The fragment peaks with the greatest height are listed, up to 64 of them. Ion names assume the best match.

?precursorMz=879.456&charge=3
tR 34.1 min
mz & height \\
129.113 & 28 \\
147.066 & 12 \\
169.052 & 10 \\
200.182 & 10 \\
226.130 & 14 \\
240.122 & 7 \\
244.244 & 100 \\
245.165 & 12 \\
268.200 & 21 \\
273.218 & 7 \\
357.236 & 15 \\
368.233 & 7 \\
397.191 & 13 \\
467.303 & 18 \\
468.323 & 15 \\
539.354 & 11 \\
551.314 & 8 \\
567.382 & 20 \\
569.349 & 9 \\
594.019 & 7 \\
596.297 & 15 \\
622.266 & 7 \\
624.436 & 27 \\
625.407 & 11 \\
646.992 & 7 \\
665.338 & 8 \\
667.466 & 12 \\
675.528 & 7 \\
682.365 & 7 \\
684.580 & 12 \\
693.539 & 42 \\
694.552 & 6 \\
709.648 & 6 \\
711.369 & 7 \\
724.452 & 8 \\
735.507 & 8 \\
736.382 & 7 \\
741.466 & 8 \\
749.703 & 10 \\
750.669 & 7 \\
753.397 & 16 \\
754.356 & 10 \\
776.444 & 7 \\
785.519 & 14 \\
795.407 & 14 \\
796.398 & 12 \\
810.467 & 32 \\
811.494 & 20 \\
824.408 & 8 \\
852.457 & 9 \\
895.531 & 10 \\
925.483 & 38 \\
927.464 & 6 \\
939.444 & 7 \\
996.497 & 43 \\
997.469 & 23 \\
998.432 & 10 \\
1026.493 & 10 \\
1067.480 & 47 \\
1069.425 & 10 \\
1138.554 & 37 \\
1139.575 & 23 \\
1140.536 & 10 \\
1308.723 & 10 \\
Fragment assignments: 925.483 is y9, 810.467 is y8, 567.382 is y5, 467.303 is b5, 753.397 is y16-H2O++, 1308.723 is y14, 1026.493 is b24-H2O++, 1140.536 is b26++, 852.457 is b10, 368.233 is b4
What it could be:
1. KAPAVEAGAGSSSSQGLAAADGEGPLLPK, 0.90
Elemental formula: C112H186N32O41 | Calculated monoisotopic mass: 2635.3453 Da | Neutral mass: 2635.346 Da | Residues the ladder does not order: K1-A4, E6-G10, S11-Q15, G16-A20, G22-G24, P25-L26, L27-K29

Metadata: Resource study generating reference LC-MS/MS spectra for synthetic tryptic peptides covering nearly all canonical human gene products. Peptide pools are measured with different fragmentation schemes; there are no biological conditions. Recorded for this sample: run type: standard. MS2 fragmentation method: HCD. Material: synthetic peptides.